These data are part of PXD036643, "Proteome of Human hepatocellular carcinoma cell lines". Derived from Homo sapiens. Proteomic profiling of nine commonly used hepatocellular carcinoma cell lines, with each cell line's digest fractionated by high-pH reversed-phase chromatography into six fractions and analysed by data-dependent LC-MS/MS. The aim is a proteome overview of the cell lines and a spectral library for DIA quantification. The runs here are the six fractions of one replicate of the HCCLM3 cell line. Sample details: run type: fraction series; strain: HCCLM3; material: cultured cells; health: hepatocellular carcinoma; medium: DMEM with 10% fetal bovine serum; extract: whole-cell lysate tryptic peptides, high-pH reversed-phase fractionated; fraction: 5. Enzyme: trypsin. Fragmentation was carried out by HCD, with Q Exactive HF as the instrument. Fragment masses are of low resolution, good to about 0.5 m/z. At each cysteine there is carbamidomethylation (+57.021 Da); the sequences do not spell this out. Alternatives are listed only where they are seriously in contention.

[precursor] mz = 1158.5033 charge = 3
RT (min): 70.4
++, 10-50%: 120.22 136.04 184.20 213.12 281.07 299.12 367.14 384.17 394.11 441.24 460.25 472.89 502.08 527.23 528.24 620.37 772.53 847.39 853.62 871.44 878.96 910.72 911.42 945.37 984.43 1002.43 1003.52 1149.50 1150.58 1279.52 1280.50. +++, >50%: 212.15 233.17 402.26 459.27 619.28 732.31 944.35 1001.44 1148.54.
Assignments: 1001.44 y(10); 459.27 y(5); 619.28 y(6); 402.26 y(4); 233.17 a(2); 1148.54 y(11); 944.35 y(9); 732.31 y(7); 1279.52 y(12); 1002.43 y(10) 13C; 1149.50 y(11) 13C; 1280.50 y(12) 13C; 945.37 y(9) 13C; 620.37 y(6) 13C; 460.25 y(5) 13C; 384.17 y(4)-H2O; 120.22 immonium F; 367.14 y(7)²⁺; 441.24 y(5)-H2O; 472.89 y(9)²⁺; 136.04 immonium Y; 853.62 y(23)³⁺; 847.39 y(8)
Match: LFPNSLDQTDM(ox)HGDSEYN(deam)IMFGPDICGPGTK
Certainty: very low, 30%
Alternative assignments: LFPNSLDQTDM(ox)HGDSEYNIMFGPDICGPGTK via the M+1 peak, very low, 15%; LFPN(deam)SLDQTDM(ox)HGDSEYNIMFGPDICGPGTK, very low, 15%; LFPN(deam)SLDQTDMHGDSEYNIM(ox)FGPDICGPGTK, very low, 15%; none of these, very low, 25%
Measured neutral mass: 3472.488 Da